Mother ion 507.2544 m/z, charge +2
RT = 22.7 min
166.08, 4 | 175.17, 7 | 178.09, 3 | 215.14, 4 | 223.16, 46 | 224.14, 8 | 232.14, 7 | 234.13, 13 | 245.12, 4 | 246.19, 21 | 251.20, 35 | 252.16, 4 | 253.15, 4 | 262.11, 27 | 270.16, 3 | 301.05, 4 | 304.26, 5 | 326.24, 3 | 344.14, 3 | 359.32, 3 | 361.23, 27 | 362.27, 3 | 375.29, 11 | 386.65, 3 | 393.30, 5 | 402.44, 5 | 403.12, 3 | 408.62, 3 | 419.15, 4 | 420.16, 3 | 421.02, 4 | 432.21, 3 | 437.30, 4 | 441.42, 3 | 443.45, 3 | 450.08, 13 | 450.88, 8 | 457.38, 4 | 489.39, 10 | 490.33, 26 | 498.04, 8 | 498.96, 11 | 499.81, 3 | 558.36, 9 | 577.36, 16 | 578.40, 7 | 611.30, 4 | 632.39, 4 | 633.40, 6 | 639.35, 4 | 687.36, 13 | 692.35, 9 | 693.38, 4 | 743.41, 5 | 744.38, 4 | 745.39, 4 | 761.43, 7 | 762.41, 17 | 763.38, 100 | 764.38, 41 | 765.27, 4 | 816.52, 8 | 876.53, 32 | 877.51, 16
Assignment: HIADSDLSR
Conf.: 99%
Lower-ranked matches: none found
Modified residues: none; Theoretical neutral mass: 1012.4938 Da; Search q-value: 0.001; Stretches of unproven order: none
Fragment matches: 175.17 [y1] | 223.16 [a2] | 234.13 [b2-NH3] | 245.12 [y2-NH3] | 251.20 [b2] | 262.11 [y2] | 304.26 [b3-H2O] | 375.29 [y3] | 419.15 [b4-H2O] | 437.30 [b4] | 490.33 [y4] | 577.36 [y5] | 578.40 [y5+i] | 611.30 [a6] | 639.35 [b6] | 692.35 [y6] | 693.38 [y6+i] | 763.38 [y7] | 764.38 [y7+i] | 876.53 [y8] | 877.51 [y8+i]

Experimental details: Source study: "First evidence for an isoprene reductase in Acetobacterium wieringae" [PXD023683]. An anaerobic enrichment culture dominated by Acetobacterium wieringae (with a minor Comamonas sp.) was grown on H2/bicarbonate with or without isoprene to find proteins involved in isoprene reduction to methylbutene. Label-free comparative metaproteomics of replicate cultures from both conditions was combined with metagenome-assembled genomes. Sample details: organism: enrichment culture (Acetobacterium wieringae and Comamonas sp.); material: cells; medium: H2/bicarbonate minimal medium; treatment: no isoprene; time: 10 days. The digest was prepared with trypsin. The instrument in this experiment was Orbitrap Fusion Lumos; ions were fragmented by HCD. Fragment m/z values are accurate only to about 0.5.